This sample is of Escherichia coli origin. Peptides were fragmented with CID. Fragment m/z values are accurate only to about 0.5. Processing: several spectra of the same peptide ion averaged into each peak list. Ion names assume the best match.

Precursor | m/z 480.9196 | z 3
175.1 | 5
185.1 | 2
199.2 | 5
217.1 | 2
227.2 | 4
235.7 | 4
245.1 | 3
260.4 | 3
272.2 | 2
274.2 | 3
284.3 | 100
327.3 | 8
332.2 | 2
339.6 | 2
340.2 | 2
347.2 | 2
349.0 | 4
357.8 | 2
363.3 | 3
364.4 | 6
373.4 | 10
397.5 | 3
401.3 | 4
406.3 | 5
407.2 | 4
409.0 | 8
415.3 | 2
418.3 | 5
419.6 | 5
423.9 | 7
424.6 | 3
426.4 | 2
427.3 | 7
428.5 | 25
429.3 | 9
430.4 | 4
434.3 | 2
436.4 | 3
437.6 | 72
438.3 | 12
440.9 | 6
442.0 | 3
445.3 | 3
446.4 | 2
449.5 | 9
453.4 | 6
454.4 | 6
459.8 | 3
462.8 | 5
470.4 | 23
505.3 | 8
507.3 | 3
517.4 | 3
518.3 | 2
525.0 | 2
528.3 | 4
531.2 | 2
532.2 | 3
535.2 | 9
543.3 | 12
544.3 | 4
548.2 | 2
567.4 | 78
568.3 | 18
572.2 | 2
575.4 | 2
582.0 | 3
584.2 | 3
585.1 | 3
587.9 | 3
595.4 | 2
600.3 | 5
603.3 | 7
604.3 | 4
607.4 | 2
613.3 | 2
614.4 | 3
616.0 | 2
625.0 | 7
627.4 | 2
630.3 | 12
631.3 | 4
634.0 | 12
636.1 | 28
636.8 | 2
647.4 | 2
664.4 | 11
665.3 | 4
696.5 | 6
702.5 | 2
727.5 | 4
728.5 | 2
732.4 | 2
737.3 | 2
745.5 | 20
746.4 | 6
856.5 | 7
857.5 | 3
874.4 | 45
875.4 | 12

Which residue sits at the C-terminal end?
Arginine (R).

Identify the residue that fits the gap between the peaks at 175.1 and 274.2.
A gap of 99.1 fits valine (V), residue mass 99.1.

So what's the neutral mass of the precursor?
By the relation M = (m/z − 1.00728) × 3, M is 1439.737 Da.

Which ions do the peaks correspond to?
175.1 -> y1, 274.2 -> y2, 470.4 -> y4, 567.4 -> y5, 284.3 -> y5²⁺, 696.5 -> y6, 327.3 -> b3, 428.5 -> b4, 543.3 -> b5, 630.3 -> b6, 745.5 -> b7, 874.4 -> b8, 437.6 -> b8²⁺, 535.2 -> b10²⁺, 373.4 -> y3 or b7²⁺, 634.0 -> b12²⁺ or y12-H2O²⁺, 544.3 -> b5 isotope, 568.3 -> y5 isotope, 631.3 -> b6 isotope, 746.4 -> b7 isotope, 875.4 -> b8 isotope

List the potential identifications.
#1 RAVTDSDEPPVVR (very strong)